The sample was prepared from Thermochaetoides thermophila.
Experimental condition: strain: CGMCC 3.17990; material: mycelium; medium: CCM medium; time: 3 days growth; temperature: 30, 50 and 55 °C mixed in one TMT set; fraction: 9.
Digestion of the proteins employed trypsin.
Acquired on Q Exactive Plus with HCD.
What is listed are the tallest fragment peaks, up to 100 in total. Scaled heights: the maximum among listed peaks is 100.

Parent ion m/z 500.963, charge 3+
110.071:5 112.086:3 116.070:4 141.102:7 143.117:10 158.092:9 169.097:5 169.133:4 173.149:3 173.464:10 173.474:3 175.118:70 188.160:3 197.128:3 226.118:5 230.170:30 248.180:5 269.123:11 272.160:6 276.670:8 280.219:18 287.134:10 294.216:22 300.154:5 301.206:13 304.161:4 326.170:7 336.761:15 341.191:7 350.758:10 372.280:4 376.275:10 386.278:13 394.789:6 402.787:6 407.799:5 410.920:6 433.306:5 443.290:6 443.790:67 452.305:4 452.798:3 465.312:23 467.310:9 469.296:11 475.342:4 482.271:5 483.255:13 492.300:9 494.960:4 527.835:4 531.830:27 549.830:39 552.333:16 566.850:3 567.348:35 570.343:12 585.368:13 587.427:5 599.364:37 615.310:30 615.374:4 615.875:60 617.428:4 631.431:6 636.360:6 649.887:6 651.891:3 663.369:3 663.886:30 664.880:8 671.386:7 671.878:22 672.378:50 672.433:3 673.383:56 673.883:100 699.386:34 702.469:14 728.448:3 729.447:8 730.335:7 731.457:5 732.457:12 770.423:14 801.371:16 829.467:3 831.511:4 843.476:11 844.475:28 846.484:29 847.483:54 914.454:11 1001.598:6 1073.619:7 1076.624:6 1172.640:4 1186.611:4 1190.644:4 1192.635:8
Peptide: [TMT6plex]-K[TMT6plex]IADDPVER
Conf.: near certain
Elemental formula: C60[13C]8H115N15[15N]2O20
Theoretical neutral mass: 1499.8713 Da
Matched intensity: 33%
Cleavages seen: 8 of 8
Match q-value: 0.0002
Protein match: SAP domain-containing protein (CTHT_0068190, G0SH02)
Protein positions: 275-283
Species: Chaetomium thermophilum
Measured neutral mass: 1499.867 Da
Residues whose order the peaks leave open: none
Identified fragments: 112.086 is imm(R-NH3), 158.092 is y1-NH3+, 175.118 is y1+, 230.170 is cleaved tag, 287.134 is y2-NH3+, 294.216 is b1++, 300.154 is int. IAD, 304.161 is y2+, 326.170 is int. PVE, 350.758 is b2++, 386.278 is b3++, 443.790 is b4++, 482.271 is y4-H2O+, 483.255 is y4-NH3+, 492.300 is b5-H2O++, 494.960 is precursor-H2O+++, 549.830 is b6++, 587.427 is b1+, 599.364 is b7++, 615.310 is y5+, 663.886 is b8++, 730.335 is y6+, 801.371 is y7+, 914.454 is y8+, 1001.598 is b5+
Probably co-isolated: [TMT6plex]-APATEAPAEEAK[TMT6plex]K[TMT6plex] (4+), giving 376.275 is y1+, 469.296 is b3+, 570.343 is b4+, 699.386 is b5+, 770.423 is b6+